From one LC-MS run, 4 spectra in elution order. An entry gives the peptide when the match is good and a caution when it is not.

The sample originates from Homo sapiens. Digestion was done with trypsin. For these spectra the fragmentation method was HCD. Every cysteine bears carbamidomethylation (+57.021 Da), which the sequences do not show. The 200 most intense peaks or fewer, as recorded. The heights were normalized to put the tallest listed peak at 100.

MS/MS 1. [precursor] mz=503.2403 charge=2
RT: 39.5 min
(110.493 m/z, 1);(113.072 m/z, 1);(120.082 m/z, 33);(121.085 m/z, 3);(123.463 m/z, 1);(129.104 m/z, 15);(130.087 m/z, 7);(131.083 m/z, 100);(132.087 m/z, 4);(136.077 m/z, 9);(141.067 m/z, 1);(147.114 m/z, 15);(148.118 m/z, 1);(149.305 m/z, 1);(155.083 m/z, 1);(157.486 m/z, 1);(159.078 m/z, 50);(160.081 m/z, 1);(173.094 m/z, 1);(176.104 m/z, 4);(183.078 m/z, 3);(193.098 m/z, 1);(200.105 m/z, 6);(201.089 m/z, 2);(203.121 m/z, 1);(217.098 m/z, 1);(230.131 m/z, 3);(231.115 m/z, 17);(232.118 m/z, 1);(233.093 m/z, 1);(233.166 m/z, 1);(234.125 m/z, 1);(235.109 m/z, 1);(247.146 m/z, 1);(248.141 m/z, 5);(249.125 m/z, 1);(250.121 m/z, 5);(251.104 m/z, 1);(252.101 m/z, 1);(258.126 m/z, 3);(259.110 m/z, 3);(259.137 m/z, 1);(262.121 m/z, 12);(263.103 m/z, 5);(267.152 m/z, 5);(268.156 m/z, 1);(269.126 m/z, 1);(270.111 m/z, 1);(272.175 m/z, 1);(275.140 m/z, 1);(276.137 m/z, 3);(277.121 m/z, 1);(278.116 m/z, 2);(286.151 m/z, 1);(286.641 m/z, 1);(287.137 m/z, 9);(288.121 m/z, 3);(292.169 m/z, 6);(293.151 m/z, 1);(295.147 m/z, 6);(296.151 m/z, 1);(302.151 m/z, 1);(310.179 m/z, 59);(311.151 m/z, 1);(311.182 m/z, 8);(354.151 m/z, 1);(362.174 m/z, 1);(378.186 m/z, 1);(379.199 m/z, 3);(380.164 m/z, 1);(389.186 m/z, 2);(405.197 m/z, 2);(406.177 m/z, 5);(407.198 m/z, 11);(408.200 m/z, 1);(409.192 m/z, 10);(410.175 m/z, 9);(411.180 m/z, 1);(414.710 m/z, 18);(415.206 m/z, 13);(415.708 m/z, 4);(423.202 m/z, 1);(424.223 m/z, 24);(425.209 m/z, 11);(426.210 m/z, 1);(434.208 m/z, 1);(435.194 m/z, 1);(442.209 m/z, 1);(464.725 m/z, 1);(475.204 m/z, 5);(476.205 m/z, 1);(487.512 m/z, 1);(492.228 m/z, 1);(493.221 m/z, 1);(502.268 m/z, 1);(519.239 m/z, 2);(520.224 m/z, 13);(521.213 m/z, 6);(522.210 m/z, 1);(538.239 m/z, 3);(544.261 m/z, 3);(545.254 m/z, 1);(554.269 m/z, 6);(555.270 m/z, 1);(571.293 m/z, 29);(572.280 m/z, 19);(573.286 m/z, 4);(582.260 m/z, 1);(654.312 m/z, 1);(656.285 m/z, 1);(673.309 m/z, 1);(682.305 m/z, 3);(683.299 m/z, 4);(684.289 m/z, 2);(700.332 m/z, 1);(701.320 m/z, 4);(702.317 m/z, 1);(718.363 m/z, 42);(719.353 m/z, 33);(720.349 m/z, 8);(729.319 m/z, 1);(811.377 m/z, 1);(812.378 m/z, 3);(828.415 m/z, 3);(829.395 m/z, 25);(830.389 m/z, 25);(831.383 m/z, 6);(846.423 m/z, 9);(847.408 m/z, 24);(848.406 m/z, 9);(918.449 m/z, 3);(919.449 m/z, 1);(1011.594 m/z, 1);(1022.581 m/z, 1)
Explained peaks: 120.082 -> F immonium, 121.085 -> F immonium+i, 129.104 -> y1-H2O, 130.087 -> y1-NH3, 131.083 -> a2, 132.087 -> a2+i, 136.077 -> Y immonium, 141.067 -> b2-H2O, 147.114 -> y1, 148.118 -> y1+i, 159.078 -> b2, 160.081 -> b2+i, 173.094 -> int AQ[Deamidated]-CO, 201.089 -> int AQ[Deamidated], 234.125 -> int FN-CO, 249.125 -> int Q[Deamidated]F-CO, 250.121 -> int NY-CO, 262.121 -> int FN, 267.152 -> int FF-CO, 268.156 -> int FF-CO+i, 270.111 -> b3-H2O, 277.121 -> int Q[Deamidated]F, 278.116 -> int NY, 286.151 -> y4^2, 288.121 -> b3, 292.169 -> y2-H2O, 293.151 -> y2-NH3, 295.147 -> int FF, 296.151 -> int FF+i, 310.179 -> y2, 311.182 -> y2+i, 407.198 -> y3-NH3, 408.200 -> y3-NH3+i, 409.192 -> int FFN, 424.223 -> y3, 435.194 -> b4, 538.239 -> int Q[Deamidated]FFN, 554.269 -> y4-NH3, 555.270 -> y4-NH3+i, 571.293 -> y4, 582.260 -> b5, 718.363 -> y5, 847.408 -> y6, 848.406 -> y6+i, 918.449 -> y7, 919.449 -> y7+i
Peptide: SAQ[Deamidated]FFNYK
Posterior probability: 0.80
Competing matches: SAQFFN[Deamidated]YK 0.15
Too few site-determining ions to place the modification firmly.
Neutral mass: 1004.466 Da

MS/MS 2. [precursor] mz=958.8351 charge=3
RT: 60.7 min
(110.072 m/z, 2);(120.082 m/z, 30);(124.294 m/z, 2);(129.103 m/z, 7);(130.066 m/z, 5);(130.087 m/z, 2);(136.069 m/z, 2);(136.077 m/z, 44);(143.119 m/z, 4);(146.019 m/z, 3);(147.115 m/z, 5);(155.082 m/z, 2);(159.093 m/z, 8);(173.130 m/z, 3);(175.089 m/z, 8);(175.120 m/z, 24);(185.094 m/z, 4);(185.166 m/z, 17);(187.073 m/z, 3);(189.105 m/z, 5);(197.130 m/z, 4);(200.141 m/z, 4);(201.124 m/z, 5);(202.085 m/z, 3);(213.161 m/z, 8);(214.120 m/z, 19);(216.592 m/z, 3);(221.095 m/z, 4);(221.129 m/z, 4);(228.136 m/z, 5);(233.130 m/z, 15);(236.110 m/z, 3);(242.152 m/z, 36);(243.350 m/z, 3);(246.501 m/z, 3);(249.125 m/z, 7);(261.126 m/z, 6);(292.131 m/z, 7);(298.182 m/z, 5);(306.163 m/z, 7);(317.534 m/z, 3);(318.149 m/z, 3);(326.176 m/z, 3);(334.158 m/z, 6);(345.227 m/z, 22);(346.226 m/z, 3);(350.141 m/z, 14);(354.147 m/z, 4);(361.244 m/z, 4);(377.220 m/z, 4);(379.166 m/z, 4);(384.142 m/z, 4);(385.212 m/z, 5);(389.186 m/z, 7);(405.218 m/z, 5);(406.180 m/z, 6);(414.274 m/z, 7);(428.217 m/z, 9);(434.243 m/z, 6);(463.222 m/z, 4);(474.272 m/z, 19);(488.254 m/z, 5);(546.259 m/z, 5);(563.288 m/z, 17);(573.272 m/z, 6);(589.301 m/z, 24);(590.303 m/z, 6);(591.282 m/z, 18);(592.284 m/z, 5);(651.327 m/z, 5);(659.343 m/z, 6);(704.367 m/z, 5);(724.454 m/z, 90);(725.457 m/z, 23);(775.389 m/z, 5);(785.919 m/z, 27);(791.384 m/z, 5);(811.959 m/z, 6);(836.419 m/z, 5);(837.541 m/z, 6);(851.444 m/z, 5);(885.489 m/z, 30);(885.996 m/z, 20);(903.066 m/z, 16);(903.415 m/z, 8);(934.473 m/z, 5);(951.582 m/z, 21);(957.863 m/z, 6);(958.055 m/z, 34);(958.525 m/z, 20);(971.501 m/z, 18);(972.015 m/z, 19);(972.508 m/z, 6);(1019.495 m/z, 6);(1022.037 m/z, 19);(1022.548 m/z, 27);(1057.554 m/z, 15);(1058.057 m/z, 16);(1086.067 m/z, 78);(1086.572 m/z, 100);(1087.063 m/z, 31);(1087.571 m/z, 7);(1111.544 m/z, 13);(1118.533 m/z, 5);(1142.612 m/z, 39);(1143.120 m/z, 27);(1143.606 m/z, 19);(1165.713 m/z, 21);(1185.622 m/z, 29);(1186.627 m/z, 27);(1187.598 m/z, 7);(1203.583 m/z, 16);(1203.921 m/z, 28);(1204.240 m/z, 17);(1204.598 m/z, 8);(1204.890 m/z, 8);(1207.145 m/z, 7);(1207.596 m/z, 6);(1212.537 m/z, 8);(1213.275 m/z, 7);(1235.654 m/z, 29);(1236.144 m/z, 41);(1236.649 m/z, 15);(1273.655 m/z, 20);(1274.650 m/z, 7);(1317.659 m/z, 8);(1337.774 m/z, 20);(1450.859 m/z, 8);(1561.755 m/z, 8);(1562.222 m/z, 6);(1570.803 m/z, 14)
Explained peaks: 120.082 -> F immonium, 129.103 -> y1-H2O, 130.087 -> y1-NH3, 136.077 -> Y immonium, 147.115 -> y1, 155.082 -> int PG, 187.073 -> int GE, 200.141 -> int IN-CO, 221.095 -> int YG, 228.136 -> int IN, 242.152 -> b3, 350.141 -> int YGE, 377.220 -> a4, 405.218 -> b4, 414.274 -> y4, 463.222 -> int LYGE, 563.288 -> a6, 573.272 -> b6-H2O, 591.282 -> b6, 592.284 -> b6+i, 704.367 -> b7, 724.454 -> y7, 725.457 -> y7+i, 811.959 -> y16^2, 837.541 -> y8, 885.489 -> y17^2, 885.996 -> y17^2+i, 951.582 -> y9, 971.501 -> y19^2, 1022.037 -> y20^2, 1057.554 -> y21^2, 1058.057 -> y21^2+i, 1086.067 -> y22^2, 1086.572 -> y22^2+i, 1142.612 -> y23^2, 1143.120 -> y23^2+i, 1165.713 -> y11, 1207.145 -> y24^2, 1235.654 -> y25^2, 1337.774 -> y13, 1450.859 -> y14
Peptide: AGLYGEIGATGDFGDIGDTINLPGRPGLK
Posterior probability: 0.99
Competing matches: none
Monoisotopic mass: 2873.4559 Da | Neutral mass: 2873.483 Da

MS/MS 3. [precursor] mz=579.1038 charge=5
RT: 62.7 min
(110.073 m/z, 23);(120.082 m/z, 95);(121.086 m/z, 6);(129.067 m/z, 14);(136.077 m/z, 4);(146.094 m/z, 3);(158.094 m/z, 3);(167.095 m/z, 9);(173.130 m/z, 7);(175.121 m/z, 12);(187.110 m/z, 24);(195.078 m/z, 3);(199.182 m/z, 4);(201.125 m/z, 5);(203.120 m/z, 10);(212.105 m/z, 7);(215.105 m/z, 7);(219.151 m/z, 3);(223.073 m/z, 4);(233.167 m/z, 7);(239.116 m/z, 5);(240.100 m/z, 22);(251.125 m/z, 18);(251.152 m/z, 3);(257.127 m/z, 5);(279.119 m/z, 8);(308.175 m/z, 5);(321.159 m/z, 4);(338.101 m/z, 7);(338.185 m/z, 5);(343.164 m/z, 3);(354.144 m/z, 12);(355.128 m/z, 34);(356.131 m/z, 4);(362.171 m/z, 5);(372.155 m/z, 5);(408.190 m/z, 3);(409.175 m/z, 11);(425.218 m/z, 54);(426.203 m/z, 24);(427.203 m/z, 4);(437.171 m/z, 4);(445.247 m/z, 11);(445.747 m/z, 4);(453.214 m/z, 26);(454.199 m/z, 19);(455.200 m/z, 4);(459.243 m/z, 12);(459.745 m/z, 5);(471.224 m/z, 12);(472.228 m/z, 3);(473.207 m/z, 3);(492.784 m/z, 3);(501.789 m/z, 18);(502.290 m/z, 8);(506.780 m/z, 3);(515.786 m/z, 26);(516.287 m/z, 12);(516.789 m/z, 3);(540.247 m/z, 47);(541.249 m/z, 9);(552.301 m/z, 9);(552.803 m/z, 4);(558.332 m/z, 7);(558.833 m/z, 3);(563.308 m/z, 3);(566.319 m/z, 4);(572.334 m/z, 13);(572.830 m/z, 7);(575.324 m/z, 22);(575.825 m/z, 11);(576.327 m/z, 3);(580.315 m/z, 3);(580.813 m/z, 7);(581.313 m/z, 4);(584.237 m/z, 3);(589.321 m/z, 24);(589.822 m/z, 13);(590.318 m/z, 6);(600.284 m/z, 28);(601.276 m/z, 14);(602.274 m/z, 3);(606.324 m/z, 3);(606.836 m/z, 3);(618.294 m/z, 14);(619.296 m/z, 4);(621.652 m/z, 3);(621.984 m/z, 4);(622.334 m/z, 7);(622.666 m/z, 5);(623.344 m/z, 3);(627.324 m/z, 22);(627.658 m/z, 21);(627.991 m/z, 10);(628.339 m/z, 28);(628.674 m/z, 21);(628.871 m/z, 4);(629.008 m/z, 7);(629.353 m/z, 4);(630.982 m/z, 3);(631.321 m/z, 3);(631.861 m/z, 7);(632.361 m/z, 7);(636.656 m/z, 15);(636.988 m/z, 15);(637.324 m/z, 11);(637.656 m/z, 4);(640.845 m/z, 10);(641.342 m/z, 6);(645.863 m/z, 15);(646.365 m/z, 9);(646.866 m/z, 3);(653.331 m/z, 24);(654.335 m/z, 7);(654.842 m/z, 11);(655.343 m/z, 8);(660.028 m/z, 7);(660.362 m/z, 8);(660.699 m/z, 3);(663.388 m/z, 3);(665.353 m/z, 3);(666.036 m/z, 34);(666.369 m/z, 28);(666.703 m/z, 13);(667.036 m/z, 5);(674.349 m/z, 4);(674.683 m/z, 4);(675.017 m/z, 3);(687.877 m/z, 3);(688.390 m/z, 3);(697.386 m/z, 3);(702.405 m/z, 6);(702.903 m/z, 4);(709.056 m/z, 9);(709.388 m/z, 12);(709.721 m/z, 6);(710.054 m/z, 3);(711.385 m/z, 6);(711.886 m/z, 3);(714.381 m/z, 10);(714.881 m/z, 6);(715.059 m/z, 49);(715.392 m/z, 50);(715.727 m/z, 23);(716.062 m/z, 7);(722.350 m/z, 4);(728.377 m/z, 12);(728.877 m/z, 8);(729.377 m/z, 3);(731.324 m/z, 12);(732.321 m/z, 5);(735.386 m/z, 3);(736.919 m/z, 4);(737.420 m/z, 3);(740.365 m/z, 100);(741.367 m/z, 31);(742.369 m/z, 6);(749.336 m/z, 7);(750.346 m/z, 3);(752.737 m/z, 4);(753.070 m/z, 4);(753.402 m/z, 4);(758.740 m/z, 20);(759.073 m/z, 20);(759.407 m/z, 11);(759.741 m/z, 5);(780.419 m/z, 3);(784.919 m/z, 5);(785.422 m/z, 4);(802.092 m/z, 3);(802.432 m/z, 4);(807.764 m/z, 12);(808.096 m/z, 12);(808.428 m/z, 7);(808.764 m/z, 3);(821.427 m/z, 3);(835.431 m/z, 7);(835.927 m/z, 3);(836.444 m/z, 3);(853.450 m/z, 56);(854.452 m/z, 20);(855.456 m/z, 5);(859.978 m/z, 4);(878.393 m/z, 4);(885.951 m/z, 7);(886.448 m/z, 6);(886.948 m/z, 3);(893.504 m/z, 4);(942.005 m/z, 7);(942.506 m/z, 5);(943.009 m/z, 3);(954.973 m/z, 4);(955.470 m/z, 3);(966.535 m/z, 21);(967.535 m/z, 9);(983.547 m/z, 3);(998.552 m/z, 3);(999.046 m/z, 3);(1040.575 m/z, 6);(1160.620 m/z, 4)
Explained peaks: 110.073 -> H immonium, 120.082 -> F immonium, 121.086 -> F immonium+i, 136.077 -> Y immonium, 158.094 -> y1-NH3, 173.130 -> int LS-CO, 175.121 -> y1, 187.110 -> int DV-CO, 201.125 -> int LS, 215.105 -> int DV, 239.116 -> b2-H2O, 240.100 -> b2-NH3, 251.125 -> int FM-CO, 251.152 -> int HL, 257.127 -> b2, 279.119 -> int FM, 308.175 -> int LGH, 321.159 -> y2-NH3, 338.185 -> y2, 343.164 -> int QDV, 354.144 -> b3-H2O, 355.128 -> b3-NH3, 356.131 -> b3-NH3+i, 362.171 -> y6-NH3^2, 372.155 -> b3, 408.190 -> y3-NH3, 425.218 -> y3, 453.214 -> b4-H2O, 454.199 -> b4-NH3, 455.200 -> b4-NH3+i, 471.224 -> b4, 472.228 -> b4+i, 540.247 -> y4, 541.249 -> y4+i, 552.301 -> y9^2, 552.803 -> y9^2+i, 580.813 -> y10^2, 581.313 -> y10^2+i, 600.284 -> b5-H2O, 618.294 -> b5, 619.296 -> b5+i, 628.339 -> y16^3, 628.674 -> y16^3+i, 629.008 -> y16^3+2i, 653.331 -> y5, 654.335 -> y5+i, 666.036 -> y17^3, 666.369 -> y17^3+i, 666.703 -> y17^3+2i, 667.036 -> y17^3+3i, 687.877 -> y12^2, 715.059 -> y18^3, 715.392 -> y18^3+i, 715.727 -> y18^3+2i, 716.062 -> y18^3+3i, 722.350 -> y6-H2O, 731.324 -> b6-H2O, 740.365 -> y6, 741.367 -> y6+i, 742.369 -> y6+2i, 749.336 -> b6, 758.740 -> y19^3, 759.073 -> y19^3+i, 759.407 -> y19^3+2i, 759.741 -> y19^3+3i, 807.764 -> y20^3, 808.096 -> y20^3+i, 808.428 -> y20^3+2i, 808.764 -> y20^3+3i, 835.431 -> y7-H2O, 853.450 -> y7, 854.452 -> y7+i, 855.456 -> y7+2i, 878.393 -> b7-H2O, 885.951 -> b15-H2O^2, 886.448 -> b15-H2O^2+i, 886.948 -> b15-H2O^2+2i, 942.005 -> y16^2, 942.506 -> y16^2+i, 943.009 -> y16^2+2i, 954.973 -> b16-NH3^2, 955.470 -> b16-NH3^2+i, 966.535 -> y8, 967.535 -> y8+i, 998.552 -> y17^2, 999.046 -> y17^2+i, 1160.620 -> y10
Peptide: QQDVFMFLTNRHTLGHLLSLDSYR
Posterior probability: 0.99
Competing matches: none
Monoisotopic mass: 2890.4548 Da | Neutral mass: 2890.483 Da

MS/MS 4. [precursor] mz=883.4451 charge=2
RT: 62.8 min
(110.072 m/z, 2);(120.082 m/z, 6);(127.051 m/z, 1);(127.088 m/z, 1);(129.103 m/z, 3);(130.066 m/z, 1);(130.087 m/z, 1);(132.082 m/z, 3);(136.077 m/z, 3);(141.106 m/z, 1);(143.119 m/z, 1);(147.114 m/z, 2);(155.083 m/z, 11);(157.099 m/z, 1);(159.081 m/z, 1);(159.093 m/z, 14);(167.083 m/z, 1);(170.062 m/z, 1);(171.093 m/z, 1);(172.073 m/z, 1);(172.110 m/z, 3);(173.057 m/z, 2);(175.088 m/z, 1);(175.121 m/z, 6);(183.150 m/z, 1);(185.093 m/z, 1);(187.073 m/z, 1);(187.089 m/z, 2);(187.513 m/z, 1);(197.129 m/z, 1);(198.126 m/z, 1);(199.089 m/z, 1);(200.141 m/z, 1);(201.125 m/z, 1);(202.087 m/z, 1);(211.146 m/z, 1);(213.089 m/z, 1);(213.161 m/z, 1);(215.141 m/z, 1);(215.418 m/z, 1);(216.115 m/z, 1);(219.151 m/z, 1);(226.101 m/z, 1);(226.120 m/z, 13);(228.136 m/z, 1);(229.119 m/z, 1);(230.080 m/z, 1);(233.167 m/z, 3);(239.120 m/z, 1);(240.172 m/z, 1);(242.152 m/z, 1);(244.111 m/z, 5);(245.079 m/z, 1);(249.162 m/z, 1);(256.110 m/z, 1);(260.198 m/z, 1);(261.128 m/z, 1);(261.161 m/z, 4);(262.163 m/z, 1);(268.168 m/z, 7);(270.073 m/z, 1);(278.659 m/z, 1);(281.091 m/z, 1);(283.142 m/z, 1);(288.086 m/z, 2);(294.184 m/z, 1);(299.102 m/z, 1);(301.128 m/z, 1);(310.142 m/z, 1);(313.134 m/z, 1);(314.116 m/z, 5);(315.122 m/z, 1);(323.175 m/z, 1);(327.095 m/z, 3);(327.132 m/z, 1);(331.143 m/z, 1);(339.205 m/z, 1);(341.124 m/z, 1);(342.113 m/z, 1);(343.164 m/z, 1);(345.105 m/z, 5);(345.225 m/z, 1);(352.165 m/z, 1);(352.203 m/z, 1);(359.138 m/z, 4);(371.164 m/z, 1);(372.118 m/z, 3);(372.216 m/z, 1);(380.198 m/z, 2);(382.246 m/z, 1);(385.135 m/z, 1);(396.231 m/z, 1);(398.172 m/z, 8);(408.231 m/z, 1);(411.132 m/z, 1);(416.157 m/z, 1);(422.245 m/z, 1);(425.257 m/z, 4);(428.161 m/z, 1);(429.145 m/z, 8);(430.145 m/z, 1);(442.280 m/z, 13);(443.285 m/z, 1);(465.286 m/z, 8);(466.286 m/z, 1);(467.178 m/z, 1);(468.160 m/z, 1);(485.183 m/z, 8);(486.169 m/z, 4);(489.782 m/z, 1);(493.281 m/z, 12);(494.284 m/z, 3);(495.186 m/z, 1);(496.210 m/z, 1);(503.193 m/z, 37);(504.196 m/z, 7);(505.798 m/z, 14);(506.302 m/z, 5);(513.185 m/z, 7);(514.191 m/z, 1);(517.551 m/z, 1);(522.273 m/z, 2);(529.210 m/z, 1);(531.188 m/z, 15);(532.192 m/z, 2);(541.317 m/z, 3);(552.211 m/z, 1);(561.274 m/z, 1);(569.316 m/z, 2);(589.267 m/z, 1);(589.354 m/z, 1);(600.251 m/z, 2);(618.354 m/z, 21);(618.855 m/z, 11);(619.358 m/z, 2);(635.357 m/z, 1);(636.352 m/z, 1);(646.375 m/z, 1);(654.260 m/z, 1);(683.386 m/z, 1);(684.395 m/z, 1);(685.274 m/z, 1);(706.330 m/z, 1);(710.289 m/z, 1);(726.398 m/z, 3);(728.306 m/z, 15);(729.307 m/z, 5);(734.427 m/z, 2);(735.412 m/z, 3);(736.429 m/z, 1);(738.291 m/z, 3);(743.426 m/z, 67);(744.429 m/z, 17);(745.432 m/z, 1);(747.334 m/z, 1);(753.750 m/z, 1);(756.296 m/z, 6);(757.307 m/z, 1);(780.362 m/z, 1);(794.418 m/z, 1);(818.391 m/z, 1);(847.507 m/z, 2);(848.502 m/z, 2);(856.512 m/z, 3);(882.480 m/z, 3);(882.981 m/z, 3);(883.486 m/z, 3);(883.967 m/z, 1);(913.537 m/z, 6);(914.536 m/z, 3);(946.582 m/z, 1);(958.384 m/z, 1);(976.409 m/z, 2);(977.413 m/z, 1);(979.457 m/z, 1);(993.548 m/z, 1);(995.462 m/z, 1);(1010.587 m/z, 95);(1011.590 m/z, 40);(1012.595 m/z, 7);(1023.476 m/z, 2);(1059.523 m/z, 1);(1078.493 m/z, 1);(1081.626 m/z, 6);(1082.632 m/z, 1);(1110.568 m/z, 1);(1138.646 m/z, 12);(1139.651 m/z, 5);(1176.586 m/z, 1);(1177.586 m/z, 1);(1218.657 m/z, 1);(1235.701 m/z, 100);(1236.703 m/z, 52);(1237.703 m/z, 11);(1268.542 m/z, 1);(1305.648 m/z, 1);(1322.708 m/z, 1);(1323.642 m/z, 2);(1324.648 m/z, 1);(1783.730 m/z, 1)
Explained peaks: 120.082 -> F immonium, 127.088 -> int PG-CO, 155.083 -> int PG, 159.093 -> W immonium, 173.057 -> b2, 175.121 -> y1, 183.150 -> int LP-CO, 211.146 -> int LP, 216.115 -> int GW-CO, 226.120 -> int PGA, 244.111 -> int GW, 268.168 -> int PGL, 270.073 -> b3-H2O, 283.142 -> int GAPG, 288.086 -> b3, 323.175 -> int PGAP, 327.095 -> b4-H2O, 339.205 -> int APGL, 345.105 -> b4, 345.225 -> y3, 359.138 -> int DGW, 380.198 -> int PGAPG, 422.245 -> int PGLPG, 425.257 -> y4-NH3, 442.280 -> y4, 443.285 -> y4+i, 493.281 -> int PGAPGL, 494.284 -> int PGAPGL+i, 503.193 -> a5, 504.196 -> a5+i, 505.798 -> y10^2, 506.302 -> y10^2+i, 531.188 -> b5, 532.192 -> b5+i, 541.317 -> y11^2, 569.316 -> int PGLPGF, 589.354 -> y5, 618.354 -> y13^2, 618.855 -> y13^2+i, 619.358 -> y13^2+2i, 646.375 -> y6, 726.398 -> y7-NH3, 728.306 -> a8, 729.307 -> a8+i, 738.291 -> b8-H2O, 743.426 -> y7, 744.429 -> y7+i, 745.432 -> y7+2i, 756.296 -> b8, 856.512 -> y8, 913.537 -> y9, 914.536 -> y9+i, 1010.587 -> y10, 1011.590 -> y10+i, 1012.595 -> y10+2i, 1081.626 -> y11, 1082.632 -> y11+i, 1138.646 -> y12, 1139.651 -> y12+i, 1235.701 -> y13, 1236.703 -> y13+i, 1237.703 -> y13+2i
Peptide: GDDGWPGAPGLPGFPGLR
Posterior probability: 0.99
Competing matches: none
Monoisotopic mass: 1764.8584 Da | Neutral mass: 1764.876 Da